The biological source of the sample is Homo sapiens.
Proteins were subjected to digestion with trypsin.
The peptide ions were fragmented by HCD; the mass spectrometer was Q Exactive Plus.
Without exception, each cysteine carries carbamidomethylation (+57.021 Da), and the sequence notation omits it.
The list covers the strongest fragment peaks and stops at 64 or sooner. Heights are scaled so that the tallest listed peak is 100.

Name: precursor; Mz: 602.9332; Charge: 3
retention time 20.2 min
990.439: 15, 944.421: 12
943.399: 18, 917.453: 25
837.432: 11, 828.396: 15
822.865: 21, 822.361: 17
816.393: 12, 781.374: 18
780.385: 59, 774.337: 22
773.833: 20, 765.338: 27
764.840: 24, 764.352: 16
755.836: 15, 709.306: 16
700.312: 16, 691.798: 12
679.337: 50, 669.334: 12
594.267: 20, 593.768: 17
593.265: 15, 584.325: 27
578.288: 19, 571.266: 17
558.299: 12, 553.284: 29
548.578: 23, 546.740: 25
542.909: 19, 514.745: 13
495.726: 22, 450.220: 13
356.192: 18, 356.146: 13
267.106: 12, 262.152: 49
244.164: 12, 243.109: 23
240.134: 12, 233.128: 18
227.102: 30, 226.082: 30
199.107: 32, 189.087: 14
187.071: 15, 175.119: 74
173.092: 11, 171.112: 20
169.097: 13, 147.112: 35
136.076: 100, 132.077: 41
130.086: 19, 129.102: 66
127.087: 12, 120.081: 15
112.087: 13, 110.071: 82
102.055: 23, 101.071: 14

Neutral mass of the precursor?
Mass (neutral) 1805.778 Da, computed as (m/z − 1.00728) × 3.

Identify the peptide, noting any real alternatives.
- YPEEENQHTTSTQSR: high, 99%

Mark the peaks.
immonium Y: 136.076
immonium H: 110.071
y1: 175.119
y7: 780.385
y6: 679.337
y2: 262.152
int(PE-CO): 199.107
int(PE): 227.102
y13-NH3²⁺: 765.338
y8: 917.453
y13-H2O²⁺: 764.840
b2-H2O: 243.109
y14³⁺: 548.578
immonium E: 102.055
y13²⁺ 13C: 774.337
y14²⁺ 13C: 822.865
y13²⁺: 773.833
y5: 578.288
a2: 233.128
y10-H2O²⁺: 571.266
y14²⁺: 822.361
b12²⁺: 709.306
y12-H2O²⁺: 700.312
immonium Q: 101.071
int(TS): 189.087
y8-H2O²⁺: 450.220
y9-NH3²⁺: 514.745
immonium R-NH3: 112.087
int(PEE): 356.146